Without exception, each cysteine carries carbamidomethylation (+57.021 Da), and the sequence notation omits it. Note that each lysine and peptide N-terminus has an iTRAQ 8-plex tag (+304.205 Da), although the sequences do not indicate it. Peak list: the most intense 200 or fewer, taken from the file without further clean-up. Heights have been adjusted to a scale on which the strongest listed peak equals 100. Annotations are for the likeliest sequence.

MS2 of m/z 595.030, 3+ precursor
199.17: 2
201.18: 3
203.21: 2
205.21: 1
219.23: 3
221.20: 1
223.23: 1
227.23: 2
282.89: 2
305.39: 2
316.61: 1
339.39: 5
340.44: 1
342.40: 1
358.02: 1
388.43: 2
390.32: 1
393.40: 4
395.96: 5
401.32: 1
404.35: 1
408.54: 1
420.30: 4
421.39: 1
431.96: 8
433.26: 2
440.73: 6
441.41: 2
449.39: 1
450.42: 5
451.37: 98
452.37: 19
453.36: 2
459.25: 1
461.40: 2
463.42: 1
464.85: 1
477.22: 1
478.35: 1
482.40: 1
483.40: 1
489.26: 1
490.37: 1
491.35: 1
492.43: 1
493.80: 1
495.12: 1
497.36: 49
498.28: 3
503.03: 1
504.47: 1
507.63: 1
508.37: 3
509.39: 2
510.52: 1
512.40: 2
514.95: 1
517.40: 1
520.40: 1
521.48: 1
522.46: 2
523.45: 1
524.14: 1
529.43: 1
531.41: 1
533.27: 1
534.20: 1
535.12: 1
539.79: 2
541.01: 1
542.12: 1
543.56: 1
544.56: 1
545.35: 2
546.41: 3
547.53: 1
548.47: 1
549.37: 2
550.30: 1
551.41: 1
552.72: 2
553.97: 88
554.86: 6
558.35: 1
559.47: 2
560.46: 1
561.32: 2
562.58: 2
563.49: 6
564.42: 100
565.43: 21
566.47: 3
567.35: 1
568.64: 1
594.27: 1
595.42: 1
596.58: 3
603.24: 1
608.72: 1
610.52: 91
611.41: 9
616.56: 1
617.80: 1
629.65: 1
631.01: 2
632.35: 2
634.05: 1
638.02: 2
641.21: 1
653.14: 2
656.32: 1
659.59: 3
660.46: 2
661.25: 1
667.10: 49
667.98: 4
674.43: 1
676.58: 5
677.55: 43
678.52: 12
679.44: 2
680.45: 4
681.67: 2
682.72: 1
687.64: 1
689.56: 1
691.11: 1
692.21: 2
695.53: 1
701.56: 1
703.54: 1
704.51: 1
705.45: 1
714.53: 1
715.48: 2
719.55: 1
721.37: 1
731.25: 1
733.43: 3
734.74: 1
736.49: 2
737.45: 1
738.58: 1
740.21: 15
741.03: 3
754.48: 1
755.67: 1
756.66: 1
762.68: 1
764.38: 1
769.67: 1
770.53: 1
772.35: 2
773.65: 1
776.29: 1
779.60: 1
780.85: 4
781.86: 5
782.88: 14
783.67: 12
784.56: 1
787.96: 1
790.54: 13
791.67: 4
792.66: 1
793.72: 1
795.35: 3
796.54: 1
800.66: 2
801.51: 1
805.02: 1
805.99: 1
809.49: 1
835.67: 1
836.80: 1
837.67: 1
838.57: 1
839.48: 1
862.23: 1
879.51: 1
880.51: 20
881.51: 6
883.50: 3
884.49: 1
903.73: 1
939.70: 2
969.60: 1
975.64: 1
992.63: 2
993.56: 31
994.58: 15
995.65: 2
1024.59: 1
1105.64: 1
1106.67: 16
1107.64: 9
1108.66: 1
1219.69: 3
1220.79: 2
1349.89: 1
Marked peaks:
451.37 y1
564.42 y2
677.55 y3
339.39 y3²⁺
790.54 y4
395.96 y4²⁺
420.30 b1
632.35 b3
733.43 b4
880.51 b5
440.73 b5²⁺
993.56 b6
497.36 b6²⁺
1106.67 b7
553.97 b7²⁺
1219.69 b8
610.52 b8²⁺
667.10 b9²⁺
546.41 y2-H2O
659.59 y3-H2O
431.96 b5-H2O²⁺
421.39 b1 M+1
547.53 y2-H2O M+1
565.43 y2 M+1
660.46 y3-H2O M+1
678.52 y3 M+1
791.67 y4 M+1
881.51 b5 M+1
994.58 b6 M+1
1107.64 b7 M+1
1220.79 b8 M+1
Proposed sequence: DPDTFLIIIK (prob. 99%)
Mods: only the fixed ones; Formula: C70[13C]14H139N17[15N]2O22; Monoisotopic mass: 1782.0752 Da; Share of listed intensity explained: 70%; Backbone bonds with an ion: 8 of 9; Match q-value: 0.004; Precursor neutral mass: 1782.068 Da; Residues whose order the peaks leave open: P2-D3

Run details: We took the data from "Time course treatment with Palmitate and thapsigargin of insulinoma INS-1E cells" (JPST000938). Organism of origin: Rattus rattus. Protease: trypsin. Fragmentation by CID; spectra measured on LTQ Orbitrap Velos. Low-resolution MS/MS; allow 0.5 m/z on fragment masses.